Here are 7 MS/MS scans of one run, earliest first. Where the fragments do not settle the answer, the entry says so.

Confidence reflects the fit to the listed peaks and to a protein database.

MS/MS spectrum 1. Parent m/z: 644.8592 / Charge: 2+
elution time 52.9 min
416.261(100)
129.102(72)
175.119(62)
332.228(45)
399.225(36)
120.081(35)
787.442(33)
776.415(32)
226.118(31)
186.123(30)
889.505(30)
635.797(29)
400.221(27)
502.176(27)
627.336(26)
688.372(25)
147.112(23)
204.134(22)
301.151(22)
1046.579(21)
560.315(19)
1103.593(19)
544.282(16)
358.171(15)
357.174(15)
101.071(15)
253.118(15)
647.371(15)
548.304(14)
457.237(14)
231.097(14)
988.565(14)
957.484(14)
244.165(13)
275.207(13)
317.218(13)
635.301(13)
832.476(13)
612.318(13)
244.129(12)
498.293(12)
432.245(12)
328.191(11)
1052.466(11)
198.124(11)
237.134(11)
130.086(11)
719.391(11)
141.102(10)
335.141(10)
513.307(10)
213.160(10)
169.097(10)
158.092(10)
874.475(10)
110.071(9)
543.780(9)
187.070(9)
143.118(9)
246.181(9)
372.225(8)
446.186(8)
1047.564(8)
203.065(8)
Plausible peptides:
  GKDVIEVTDK(cam)K: 0.75
  other: 0.25
Peak assignments:
  129.102 y1-H2O
  332.228 y2
  776.415 y6
  186.123 b2
  889.505 y7
  400.221 b4
  147.112 y1
  301.151 b3
  1103.593 y9
  647.371 y5
  548.304 y4
  988.565 y8
  957.484 b9
  130.086 y1-NH3
  513.307 b5
  169.097 b2-NH3
  543.780 y9-NH3^2
  372.225 a4

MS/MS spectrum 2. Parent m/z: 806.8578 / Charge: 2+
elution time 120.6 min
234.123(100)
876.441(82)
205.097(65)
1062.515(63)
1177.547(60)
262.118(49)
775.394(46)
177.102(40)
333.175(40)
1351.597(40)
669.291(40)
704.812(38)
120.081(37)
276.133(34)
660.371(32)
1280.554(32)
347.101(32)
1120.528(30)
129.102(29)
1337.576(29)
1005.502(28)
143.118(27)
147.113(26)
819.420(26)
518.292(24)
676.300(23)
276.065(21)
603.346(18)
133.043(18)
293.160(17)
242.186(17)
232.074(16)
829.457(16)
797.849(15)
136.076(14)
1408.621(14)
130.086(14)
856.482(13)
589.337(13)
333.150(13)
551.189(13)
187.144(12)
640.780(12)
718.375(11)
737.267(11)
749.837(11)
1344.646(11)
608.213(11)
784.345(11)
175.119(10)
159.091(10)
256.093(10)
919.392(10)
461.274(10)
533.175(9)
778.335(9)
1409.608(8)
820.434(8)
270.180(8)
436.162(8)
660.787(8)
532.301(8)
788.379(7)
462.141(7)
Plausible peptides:
  GFAC(cam)DWTDAAK(cam)GEK: 0.65
  GFAC(cam)DWTD(cam)AAKGEK: 0.05
  other: 0.30
Peak assignments (best match):
  876.441 y8
  205.097 b2
  1062.515 y9
  1177.547 y10
  775.394 y7
  177.102 a2
  333.175 y3
  669.291 b12^2
  704.812 y12^2
  120.081 Imm-F
  276.133 b3
  660.371 y6
  1280.554 b11
  347.101 internal AC(cam)D
  129.102 y1-H2O
  1337.576 b12
  147.113 y1
  518.292 y4
  276.065 internal C(cam)D
  133.043 Imm-C(cam)
  232.074 internal AC(cam)
  797.849 p-H2O^2
  1408.621 y12
  130.086 y1-NH3
  589.337 y5
  551.189 b5
  640.780 b11^2
  737.267 b6
  159.091 Imm-W
  533.175 b5-H2O
  778.335 y13^2
  436.162 b4
  660.787 y11-NH3^2
  462.141 internal C(cam)DW

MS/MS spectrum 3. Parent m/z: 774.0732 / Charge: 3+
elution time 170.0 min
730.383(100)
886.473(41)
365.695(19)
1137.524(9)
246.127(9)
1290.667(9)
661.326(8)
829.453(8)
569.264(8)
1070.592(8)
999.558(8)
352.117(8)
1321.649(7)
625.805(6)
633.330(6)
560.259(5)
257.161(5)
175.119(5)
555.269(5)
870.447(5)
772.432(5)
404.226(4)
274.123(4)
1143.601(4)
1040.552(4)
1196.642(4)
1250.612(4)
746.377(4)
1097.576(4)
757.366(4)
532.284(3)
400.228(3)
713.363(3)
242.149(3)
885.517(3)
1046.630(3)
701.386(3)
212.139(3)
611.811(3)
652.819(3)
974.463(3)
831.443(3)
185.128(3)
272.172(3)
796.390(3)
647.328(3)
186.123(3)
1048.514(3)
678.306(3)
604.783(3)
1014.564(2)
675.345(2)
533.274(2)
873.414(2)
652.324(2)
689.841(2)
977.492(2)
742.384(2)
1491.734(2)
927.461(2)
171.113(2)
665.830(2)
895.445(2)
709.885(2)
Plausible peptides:
  C(cam)LNGLK(cm)ETYIALGVPTQSAAR: 0.70
  other: 0.30
Peak assignments:
  730.383 y7
  886.473 y9
  365.695 y7^2
  1137.524 b9
  246.127 a2
  661.326 b11^2
  829.453 y8
  569.264 b9^2
  1070.592 y11
  999.558 y10
  1321.649 b11
  625.805 b10^2
  633.330 y6
  560.259 b9-H2O^2
  175.119 y1
  404.226 y4
  274.123 b2
  1250.612 b10
  746.377 b13^2
  532.284 y5
  713.363 y7-NH3
  242.149 internal ALG
  652.819 b11-NH3^2
  974.463 b8
  185.128 internal IA
  873.414 b7
  652.324 b11-H2O^2
  171.113 internal GL

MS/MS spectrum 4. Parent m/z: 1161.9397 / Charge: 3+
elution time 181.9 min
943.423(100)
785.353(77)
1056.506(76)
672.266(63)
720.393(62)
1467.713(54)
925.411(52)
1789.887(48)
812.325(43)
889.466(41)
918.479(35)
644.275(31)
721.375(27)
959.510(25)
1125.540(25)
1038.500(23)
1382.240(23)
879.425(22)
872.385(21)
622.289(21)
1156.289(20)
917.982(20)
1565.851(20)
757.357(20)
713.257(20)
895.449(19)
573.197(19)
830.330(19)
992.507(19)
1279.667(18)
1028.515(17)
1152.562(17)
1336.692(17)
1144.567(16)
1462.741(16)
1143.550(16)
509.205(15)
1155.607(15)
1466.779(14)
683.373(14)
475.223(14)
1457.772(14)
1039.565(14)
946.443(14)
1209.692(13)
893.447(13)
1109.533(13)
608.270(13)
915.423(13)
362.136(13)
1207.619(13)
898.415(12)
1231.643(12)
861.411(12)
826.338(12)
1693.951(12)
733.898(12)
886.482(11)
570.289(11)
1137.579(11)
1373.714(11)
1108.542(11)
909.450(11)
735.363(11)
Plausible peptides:
  AQEQLLKDLGIEQVKPETPTQDTTVPAYLEK picked at isotope +1: 0.90
Peak assignments:
  720.393 y6
  1789.887 y16
  1382.240 b25^2
  1565.851 b14
  895.449 y16^2
  1336.692 y24^2
  1462.741 y13
  1155.607 p-H2O^3
  1466.779 b13
  683.373 b6
  1457.772 b27-NH3^2
  1039.565 b9
  1209.692 b11
  1231.643 b22^2
  1693.951 b15
  733.898 b13^2
  570.289 b5
  1137.579 y20^2
  1373.714 b25-NH3^2

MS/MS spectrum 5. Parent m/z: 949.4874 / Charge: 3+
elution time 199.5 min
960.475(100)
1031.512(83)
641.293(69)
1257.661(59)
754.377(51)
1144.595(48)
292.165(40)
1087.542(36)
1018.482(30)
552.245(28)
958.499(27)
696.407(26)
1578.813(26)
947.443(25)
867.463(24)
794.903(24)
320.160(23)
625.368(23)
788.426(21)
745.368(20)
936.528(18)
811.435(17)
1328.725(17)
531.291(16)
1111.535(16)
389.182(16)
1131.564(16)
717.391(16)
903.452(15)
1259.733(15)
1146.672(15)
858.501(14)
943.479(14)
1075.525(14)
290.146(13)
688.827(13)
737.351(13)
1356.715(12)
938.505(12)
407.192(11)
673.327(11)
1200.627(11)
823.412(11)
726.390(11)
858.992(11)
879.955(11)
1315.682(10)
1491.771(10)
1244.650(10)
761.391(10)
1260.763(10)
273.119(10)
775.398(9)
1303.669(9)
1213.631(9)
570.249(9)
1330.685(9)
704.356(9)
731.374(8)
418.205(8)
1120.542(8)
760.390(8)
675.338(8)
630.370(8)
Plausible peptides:
  ANSFDDDKVREVLVGIEFDAPQGPVK picked at isotope +1: 0.90
Peak assignments:
  1087.542 y10
  958.499 y9
  696.407 y7
  794.903 b14^2
  625.368 y6
  745.368 b13^2
  811.435 y8
  943.479 p-NH3^3
  1075.525 b19^2
  688.827 b12^2
  1356.715 y13
  1200.627 y11
  823.412 b15^2
  879.955 b16^2
  273.119 b3
  1213.631 y22^2
  1330.685 y24^2

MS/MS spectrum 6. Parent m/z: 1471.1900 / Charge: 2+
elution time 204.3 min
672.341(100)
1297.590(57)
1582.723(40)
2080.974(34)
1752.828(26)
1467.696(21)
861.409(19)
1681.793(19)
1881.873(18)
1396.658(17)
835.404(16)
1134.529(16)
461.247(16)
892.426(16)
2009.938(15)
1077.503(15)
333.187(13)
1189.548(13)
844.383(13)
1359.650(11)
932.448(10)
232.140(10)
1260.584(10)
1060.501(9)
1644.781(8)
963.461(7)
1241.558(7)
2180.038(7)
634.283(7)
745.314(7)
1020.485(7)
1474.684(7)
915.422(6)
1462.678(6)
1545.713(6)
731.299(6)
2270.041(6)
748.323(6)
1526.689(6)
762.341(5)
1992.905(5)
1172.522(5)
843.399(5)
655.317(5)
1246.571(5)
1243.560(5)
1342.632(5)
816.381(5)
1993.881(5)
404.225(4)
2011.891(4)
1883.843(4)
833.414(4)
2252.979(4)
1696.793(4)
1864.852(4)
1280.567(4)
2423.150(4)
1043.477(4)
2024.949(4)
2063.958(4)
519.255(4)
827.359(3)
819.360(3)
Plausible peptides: no confident match

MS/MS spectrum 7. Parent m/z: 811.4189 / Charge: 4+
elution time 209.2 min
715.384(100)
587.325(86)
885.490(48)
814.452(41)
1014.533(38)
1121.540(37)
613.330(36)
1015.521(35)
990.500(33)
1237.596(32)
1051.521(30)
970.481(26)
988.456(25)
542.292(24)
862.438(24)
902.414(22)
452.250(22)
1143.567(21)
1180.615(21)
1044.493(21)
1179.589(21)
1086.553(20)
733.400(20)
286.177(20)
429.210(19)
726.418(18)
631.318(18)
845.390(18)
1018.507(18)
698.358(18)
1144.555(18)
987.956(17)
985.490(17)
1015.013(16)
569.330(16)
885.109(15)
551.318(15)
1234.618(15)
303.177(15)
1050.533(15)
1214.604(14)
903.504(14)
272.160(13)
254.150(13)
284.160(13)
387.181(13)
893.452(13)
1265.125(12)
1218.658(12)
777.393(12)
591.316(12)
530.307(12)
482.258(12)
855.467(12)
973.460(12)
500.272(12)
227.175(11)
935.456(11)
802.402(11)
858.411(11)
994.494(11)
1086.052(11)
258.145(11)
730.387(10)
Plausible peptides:
  SVVTTVVT(fo)AADAAGRFPSQNDLEAVQGNIQR: 0.20
  SVVT(fo)TVVTAADAAGRFPSQNDLEAVQGNIQR: 0.10
  SVVTT(fo)VVTAADAAGRFPSQNDLEAVQGNIQR: 0.10
  other: 0.60
Peak assignments (best match):
  715.384 y6
  587.325 y5
  885.490 y8
  814.452 y7
  1014.533 y9
  1015.521 y18^2+i
  1179.589 b23^2
  1086.553 y20^2+i
  286.177 b3
  698.358 y6-NH3
  1015.013 y18^2
  569.330 b6-H2O
  303.177 y2
  1050.533 y19^2
  777.393 y14-H2O^2
  530.307 y4
  1086.052 y20^2

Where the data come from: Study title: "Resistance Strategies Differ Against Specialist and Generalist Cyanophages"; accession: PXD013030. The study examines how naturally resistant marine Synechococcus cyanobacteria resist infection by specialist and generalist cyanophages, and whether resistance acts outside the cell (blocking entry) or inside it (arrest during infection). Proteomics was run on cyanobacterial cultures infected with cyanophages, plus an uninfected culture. Proteolysis: trypsin. Spectra from Q Exactive, fragmentation method HCD.